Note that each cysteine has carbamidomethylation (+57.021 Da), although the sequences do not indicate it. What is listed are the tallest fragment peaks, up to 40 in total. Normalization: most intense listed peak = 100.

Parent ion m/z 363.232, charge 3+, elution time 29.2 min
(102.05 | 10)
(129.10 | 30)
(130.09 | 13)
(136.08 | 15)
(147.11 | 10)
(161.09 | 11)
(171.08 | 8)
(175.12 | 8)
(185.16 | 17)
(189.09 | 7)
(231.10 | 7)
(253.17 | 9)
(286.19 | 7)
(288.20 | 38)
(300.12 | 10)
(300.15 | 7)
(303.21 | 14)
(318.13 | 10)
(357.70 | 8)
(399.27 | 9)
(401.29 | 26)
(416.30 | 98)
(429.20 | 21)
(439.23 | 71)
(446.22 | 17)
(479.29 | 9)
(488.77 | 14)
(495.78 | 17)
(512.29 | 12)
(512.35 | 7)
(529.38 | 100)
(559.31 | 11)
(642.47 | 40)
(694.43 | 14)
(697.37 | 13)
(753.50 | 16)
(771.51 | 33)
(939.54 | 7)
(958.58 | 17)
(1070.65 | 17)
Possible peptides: {"KSTELLIRK": "99%"}
Monoisotopic mass: 1086.6761 Da; Matched intensity: 62%; Cleavages seen: 6 of 8
Annotation:
529.38  y4
416.30  y3
642.47  y5
771.51  y6
129.10  y1-H2O
429.20  b4-NH3
446.22  b4
753.50  y6-H2O
303.21  y2
130.09  y1-NH3
161.09  internal ST-CO
559.31  b5
102.05  immonium E
300.12  internal STE-H2O
147.11  y1
318.13  internal STE
399.27  y3-NH3
171.08  internal ST-H2O
286.19  y2-NH3
189.09  internal ST
300.15  b3-NH3
512.35  y4-NH3
231.10  internal TE

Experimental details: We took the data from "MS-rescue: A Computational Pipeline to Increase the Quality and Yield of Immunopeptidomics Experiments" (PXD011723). Taxon: Homo sapiens. Measurement was carried out with no protease digestion. Note that the instrument was Orbitrap Fusion Lumos.